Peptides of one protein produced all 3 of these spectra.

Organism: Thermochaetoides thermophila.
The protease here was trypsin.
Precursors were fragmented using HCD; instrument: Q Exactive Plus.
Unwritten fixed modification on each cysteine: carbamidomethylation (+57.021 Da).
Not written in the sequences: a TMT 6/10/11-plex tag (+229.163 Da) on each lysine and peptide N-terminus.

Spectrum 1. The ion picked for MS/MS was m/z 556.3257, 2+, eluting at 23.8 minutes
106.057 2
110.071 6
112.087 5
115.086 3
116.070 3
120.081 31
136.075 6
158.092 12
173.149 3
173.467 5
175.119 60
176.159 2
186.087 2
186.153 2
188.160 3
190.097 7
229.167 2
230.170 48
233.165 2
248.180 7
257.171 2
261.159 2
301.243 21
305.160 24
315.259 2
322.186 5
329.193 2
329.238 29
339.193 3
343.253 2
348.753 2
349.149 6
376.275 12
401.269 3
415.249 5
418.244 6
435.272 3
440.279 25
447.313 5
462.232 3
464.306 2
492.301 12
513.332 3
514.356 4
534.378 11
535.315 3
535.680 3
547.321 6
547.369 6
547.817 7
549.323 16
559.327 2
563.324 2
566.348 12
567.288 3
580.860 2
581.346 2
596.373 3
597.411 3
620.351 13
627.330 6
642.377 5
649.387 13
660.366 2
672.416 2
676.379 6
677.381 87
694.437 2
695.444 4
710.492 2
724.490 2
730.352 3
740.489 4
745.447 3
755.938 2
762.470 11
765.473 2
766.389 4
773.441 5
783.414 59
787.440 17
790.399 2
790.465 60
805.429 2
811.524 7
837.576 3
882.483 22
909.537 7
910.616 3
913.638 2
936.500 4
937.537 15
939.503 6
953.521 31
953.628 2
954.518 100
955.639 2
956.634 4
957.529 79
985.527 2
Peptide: VYGQLFR [secure, 99%]
Explained peaks: 677.381 [b4] | 790.465 [b5] | 175.119 [y1] | 783.414 [y6] | 230.170 [intact tag] | 120.081 [imm F] | 329.238 [b1] | 305.160 [y2-NH3] | 301.243 [a1] | 549.323 [b3] | 937.537 [b6] | 620.351 [y5] | 649.387 [a4] | 492.301 [b2] | 158.092 [y1-NH3] | 762.470 [a5] | 909.537 [a6] | 547.817 [precursor-NH3++] | 547.321 [precursor-H2O++] | 136.075 [imm Y] | 349.149 [YGQ internal] | 418.244 [y3-NH3] | 322.186 [y2] | 112.087 [imm R-NH3] | 773.441 [b5-NH3] | 766.389 [y6-NH3] | 435.272 [y3] | 462.232 [YGQL internal] | 464.306 [a2] | 261.159 [LF internal] | 563.324 [y4] | 186.087 [GQ internal] | 233.165 [LF-CO internal]

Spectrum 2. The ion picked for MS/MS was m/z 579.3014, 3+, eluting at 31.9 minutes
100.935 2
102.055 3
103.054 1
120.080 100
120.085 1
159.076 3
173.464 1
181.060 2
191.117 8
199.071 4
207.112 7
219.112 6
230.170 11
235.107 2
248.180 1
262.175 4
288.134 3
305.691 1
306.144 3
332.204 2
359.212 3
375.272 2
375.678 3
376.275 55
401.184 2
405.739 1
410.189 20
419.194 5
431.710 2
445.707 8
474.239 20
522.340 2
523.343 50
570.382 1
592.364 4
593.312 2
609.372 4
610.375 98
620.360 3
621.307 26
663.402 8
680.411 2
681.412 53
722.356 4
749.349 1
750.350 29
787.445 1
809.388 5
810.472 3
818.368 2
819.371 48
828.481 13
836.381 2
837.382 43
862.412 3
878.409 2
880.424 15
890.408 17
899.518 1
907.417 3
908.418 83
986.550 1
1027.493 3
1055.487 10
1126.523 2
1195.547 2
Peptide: EDFESAFASFK [secure, 99%]
Explained peaks: 120.080 [imm F] | 610.375 [y3] | 908.418 [b6] | 376.275 [y1] | 681.412 [y4] | 523.343 [y2] | 819.371 [b5-H2O] | 837.382 [b5] | 750.350 [b4] | 621.307 [b3] | 474.239 [b2] | 890.408 [b6-H2O] | 880.424 [a6] | 828.481 [y5] | 230.170 [intact tag] | 1055.487 [b7] | 191.117 [AF-CO internal] | 663.402 [y4-H2O] | 207.112 [SF-CO internal] | 219.112 [AF internal] | 809.388 [a5] | 592.364 [y3-H2O] | 262.175 [y2++] | 722.356 [a4] | 159.076 [SA internal] | 810.472 [y5-H2O] | 1027.493 [a7] | 102.055 [imm E] | 288.134 [SAF-H2O internal] | 306.144 [SAF internal] | 359.212 [b1] | 1195.547 [b9-H2O] | 332.204 [y4-H2O++] | 1126.523 [b8] | 593.312 [a3] | 235.107 [SF internal] | 305.691 [y3++] | 899.518 [y6] | 405.739 [y5-H2O++] | 986.550 [y7]

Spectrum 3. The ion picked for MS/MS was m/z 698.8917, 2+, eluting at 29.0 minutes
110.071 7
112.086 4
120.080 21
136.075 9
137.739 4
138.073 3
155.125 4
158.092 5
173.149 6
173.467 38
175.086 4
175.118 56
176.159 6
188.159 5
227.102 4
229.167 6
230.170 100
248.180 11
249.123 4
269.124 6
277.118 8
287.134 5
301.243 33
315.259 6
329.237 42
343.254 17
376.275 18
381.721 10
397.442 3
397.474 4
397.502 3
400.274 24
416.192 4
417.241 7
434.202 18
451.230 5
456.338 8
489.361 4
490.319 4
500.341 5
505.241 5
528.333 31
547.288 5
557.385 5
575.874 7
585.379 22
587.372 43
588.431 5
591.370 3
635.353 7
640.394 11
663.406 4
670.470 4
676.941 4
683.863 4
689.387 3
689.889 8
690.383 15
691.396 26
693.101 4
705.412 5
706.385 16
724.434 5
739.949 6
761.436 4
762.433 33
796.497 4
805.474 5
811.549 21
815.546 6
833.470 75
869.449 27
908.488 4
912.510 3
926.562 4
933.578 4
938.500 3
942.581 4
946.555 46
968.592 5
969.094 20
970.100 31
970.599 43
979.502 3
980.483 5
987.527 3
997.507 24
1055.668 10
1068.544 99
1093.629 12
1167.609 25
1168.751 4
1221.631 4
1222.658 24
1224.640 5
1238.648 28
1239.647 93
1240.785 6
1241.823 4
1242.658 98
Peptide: VAQYAALFER [secure, 99%]
Explained peaks: 230.170 [intact tag] | 1068.544 [y9] | 833.470 [b6] | 175.118 [y1] | 946.555 [b7] | 329.237 [b1] | 762.433 [b5] | 301.243 [a1] | 528.333 [b3] | 869.449 [y7] | 691.396 [b4] | 997.507 [y8] | 1222.658 [b9] | 400.274 [b2] | 120.080 [imm F] | 434.202 [y3-NH3] | 706.385 [y6] | 690.383 [precursor-NH3++] | 1093.629 [b8] | 136.075 [imm Y] | 277.118 [FE internal] | 689.889 [precursor-H2O++] | 635.353 [y5] | 547.288 [y4-NH3] | 451.230 [y3] | 287.134 [y2-NH3] | 980.483 [y8-NH3] | 805.474 [a6] | 500.341 [a3] | 158.092 [y1-NH3] | 249.123 [FE-CO internal] | 112.086 [imm R-NH3] | 979.502 [y8-H2O]

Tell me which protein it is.
Putative calcium ion binding protein (CTHT_0015240, G0S1Y0, Chaetomium thermophilum).

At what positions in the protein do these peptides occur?
VYGQLFR (22-28), VAQYAALFER (143-152), EDFESAFASFK (896-906).

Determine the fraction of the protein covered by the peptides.
Coverage = 28/1274 residues = 2%.